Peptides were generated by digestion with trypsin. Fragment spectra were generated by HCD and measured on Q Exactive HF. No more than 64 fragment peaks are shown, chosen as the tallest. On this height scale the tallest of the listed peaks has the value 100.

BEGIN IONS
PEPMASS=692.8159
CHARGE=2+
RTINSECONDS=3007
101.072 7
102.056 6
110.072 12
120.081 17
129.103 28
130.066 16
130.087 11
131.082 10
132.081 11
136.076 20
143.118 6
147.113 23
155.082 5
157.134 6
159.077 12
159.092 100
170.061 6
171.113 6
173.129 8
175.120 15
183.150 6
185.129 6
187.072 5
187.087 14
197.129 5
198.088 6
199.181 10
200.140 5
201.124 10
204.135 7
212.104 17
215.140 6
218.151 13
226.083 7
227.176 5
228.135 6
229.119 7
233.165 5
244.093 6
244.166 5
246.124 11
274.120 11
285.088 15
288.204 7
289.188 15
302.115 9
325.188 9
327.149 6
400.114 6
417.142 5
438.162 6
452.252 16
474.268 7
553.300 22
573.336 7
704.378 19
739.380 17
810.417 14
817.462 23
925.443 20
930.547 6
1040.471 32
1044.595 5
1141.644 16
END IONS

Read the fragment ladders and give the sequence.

Given a precursor m/z of 692.8159 and a charge of 2+, the neutral mass equals 1383.617 Da.

y series read C-terminus first; origin at water plus a proton (19.018):
y1 147.113: +128.095 = K
y2 218.151: +71.038 = A
y3 289.188: +71.037 = A
y4 452.252: +163.064 = Y
y5 553.300: +101.048 = T
y6 739.380: +186.080 = W
y7 810.417: +71.037 = A
y8 925.443: +115.026 = D
y9 1040.471: +115.028 = D
Difference between MH+ and the last y ion: 344.15 = a gap that this step does not resolve

These steps get as far as (344.15 Da)DDAWTYAAK, leaving the gaps open.

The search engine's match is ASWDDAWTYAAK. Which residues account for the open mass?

344.15: ASW, 344.148 by calculation
Whole peptide: calculated 1383.610 Da, measured 1383.617.

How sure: near certain
Assigned peaks:
147.11 → y1
218.15 → y2
289.19 → y3
452.25 → y4
553.30 → y5
739.38 → y6
810.42 → y7
925.44 → y8
1040.47 → y9
159.08 → b2
129.10 → y1-H2O
130.09 → y1-NH3
200.14 → y2-H2O
201.12 → y2-NH3
327.15 → b3-H2O
131.08 → a2
187.07 → int DA
246.12 → int SW-CO
274.12 → int SW
302.12 → int WD
417.14 → int WDD
136.08 → imm. Y
159.09 → imm. W